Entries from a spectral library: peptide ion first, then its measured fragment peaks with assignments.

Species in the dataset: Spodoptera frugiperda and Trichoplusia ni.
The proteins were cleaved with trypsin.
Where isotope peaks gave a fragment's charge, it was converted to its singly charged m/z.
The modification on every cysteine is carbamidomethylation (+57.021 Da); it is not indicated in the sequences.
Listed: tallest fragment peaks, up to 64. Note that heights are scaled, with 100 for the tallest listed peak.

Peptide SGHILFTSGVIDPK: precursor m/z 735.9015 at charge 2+
[
282.120 [100] b3
244.166 [91] y2
395.204 [49] b4
508.286 [25] b5
1077.603 [23]
1076.612 [20] y10
367.208 [17] a4
816.439 [17] y8
571.357 [16]
963.519 [14] y9
833.439 [14]
1227.634 [13] b12
129.102 [11] y1-H2O
964.508 [11]
720.352 [10]
1228.621 [10]
655.352 [10] b6
147.113 [9] y1
226.155 [9] y2-H2O
264.109 [8] b3-H2O
251.151 [8] internal HI
359.194 [7] y3
1190.664 [4]
715.398 [4] y7
573.287 [4]
999.522 [4] b10
223.156 [4] internal HI-CO
1189.681 [4] y11
628.370 [3] y6
480.293 [3] a5
757.411 [3]
1000.511 [3]
605.330 [3]
664.858 [3]
718.416 [3]
727.379 [3] precursor-NH3++
1176.614 [3]
692.302 [3]
983.029 [3]
492.242 [3]
474.237 [3]
882.437 [3] b9-H2O
1191.644 [3]
665.341 [2]
828.461 [2]
345.175 [2] internal TSGV
1437.117 [2]
377.197 [2] b4-H2O
706.345 [2]
120.081 [2] Imm-F
946.529 [2]
136.076 [2]
410.607 [2]
175.118 [2]
130.086 [2] y1-NH3
152.015 [2]
120.350 [1]
127.822 [1]
]
How sure: 99%

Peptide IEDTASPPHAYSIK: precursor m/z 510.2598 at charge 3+
[
912.495 [100] y8
215.140 [28] a2
999.523 [24] y9
759.386 [22]
705.327 [20]
815.439 [19] y7
147.113 [15] y1
270.109 [12] internal DTA-H2O
243.134 [12] b2
353.165 [9]
769.330 [8]
147.397 [8]
501.249 [8]
129.102 [5] y1-H2O
199.072 [5] internal DT-H2O
246.127 [5]
718.391 [4] y6
147.390 [4]
621.276 [4]
1070.578 [4]
645.321 [4]
297.155 [4]
245.076 [4] internal ED
408.224 [4] y7++
263.139 [3]
288.119 [3] internal DTA
185.093 [3] internal SP
198.088 [3]
894.462 [3]
758.420 [3]
747.431 [3]
644.329 [3]
175.119 [3]
565.764 [3]
672.363 [3]
166.061 [3]
216.098 [3]
630.317 [3]
768.459 [3]
217.082 [3] internal DT
130.086 [3] y1-NH3
428.684 [2]
136.076 [2] Imm-Y
120.080 [2]
227.243 [2]
201.124 [2] internal SI
184.576 [2]
124.444 [2]
]
How sure: 99%

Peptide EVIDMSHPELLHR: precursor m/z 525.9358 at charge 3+
[
764.441 [100] y6
775.419 [53]
617.805 [51] y10++
322.188 [37]
1347.686 [35] y11
249.160 [34]
136.076 [34]
201.124 [28] a2
183.113 [26]
618.295 [20]
618.269 [20]
366.177 [19]
253.094 [18]
1119.580 [17] y9
662.339 [16]
847.382 [15]
563.323 [15]
229.118 [14] b2
277.155 [13]
938.480 [13]
705.394 [13]
471.179 [13]
451.253 [12] y7++
590.268 [11]
207.113 [11]
437.214 [9]
216.098 [9]
461.238 [9]
120.081 [8]
718.342 [8]
829.369 [8]
533.291 [8]
225.099 [7]
147.113 [7]
175.119 [7] y1
509.187 [5]
749.389 [5]
348.167 [5]
495.271 [5] y8++ isotope
292.129 [5]
235.108 [5]
556.260 [5]
298.124 [4]
816.419 [4]
129.102 [4]
508.185 [4]
750.404 [4]
701.313 [4]
716.363 [4]
228.135 [4]
494.772 [4] y8++
129.066 [4]
269.108 [4]
878.494 [3]
907.462 [3]
988.534 [3] y8
243.135 [3]
451.761 [3]
508.260 [3]
731.344 [3]
812.344 [3]
211.107 [3] b2-H2O
901.491 [3] y7
462.252 [3]
]
How sure: 99%

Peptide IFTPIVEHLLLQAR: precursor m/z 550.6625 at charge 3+
[
1288.776 [100] y11
1078.635 [65] y9
1389.821 [48] y12
979.568 [47] y8
850.528 [43] y7
133.086 [41]
233.165 [38] a2
713.468 [33] y6
600.384 [32] y5
1191.728 [28] y10
261.161 [26] b2
120.081 [20] Imm-F
487.302 [17] y4
1518.882 [14] y13-H2O
177.112 [14]
183.149 [12] internal PI-CO
211.144 [12] internal PI
312.193 [8] internal TPI
1536.891 [8] y13
374.215 [7] y3
426.270 [6] internal LLQA
700.408 [6]
178.211 [6]
425.767 [6] y7++
310.214 [5] internal PIV
199.109 [4] internal TP
249.122 [3] internal FT
490.289 [3] y8++
327.203 [3]
411.266 [3]
362.211 [3] b3
195.123 [3]
576.315 [3] internal PIVEH
175.119 [2] y1
439.259 [2] internal PIVE
239.148 [2]
459.282 [2]
506.972 [2]
175.097 [2]
181.097 [2] internal TP-H2O
371.228 [2]
760.956 [2]
331.174 [2]
677.364 [2]
686.917 [2]
503.309 [2]
457.939 [2]
330.181 [2]
309.192 [2]
460.255 [2] b8-H2O++
318.183 [2]
294.183 [2] internal TPI-H2O
479.256 [2]
635.396 [2]
131.071 [2]
410.338 [1]
507.285 [1]
307.299 [1]
267.109 [1] internal EH
153.102 [1]
155.083 [1]
177.533 [1]
137.060 [1]
171.113 [1] internal TP-CO
]
How sure: 99%

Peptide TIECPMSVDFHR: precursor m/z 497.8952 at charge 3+
[
988.469 [100] y8
187.144 [72] a2
760.376 [48] y6
574.270 [24] y4
793.460 [18]
891.406 [13] y7
459.246 [12] y3
290.080 [12] internal EC
215.139 [11] b2
173.092 [10]
129.066 [9]
673.348 [9] y5
175.119 [7] y1
201.106 [7] internal PM-CO
892.425 [6]
229.101 [6] internal PM
147.076 [5]
312.177 [5] y2
244.076 [5]
504.215 [5] b4
298.123 [5] internal PMS-H2O
201.088 [5]
143.118 [3]
187.163 [3]
262.087 [3] internal EC-CO
971.451 [3] y8-NH3
142.122 [3]
153.102 [3]
426.217 [3]
506.311 [2]
574.756 [2] y9++
389.131 [2] internal CPM
316.133 [2] internal PMS
243.135 [2] internal IE
707.428 [2]
620.403 [2]
988.681 [2]
565.751 [2] y9-H2O++
272.072 [2] internal EC-H2O
183.149 [2]
197.129 [2] b2-H2O
169.133 [2]
147.113 [2]
677.947 [2]
970.476 [2]
469.261 [2]
1244.520 [2]
230.128 [2] y3++
229.129 [2]
344.184 [2] b3
120.081 [2] Imm-F
133.043 [1] Imm-C(cam)
167.117 [1]
414.159 [1]
235.173 [1]
303.075 [1]
155.081 [1]
150.091 [1]
129.102 [1]
]
How sure: 99%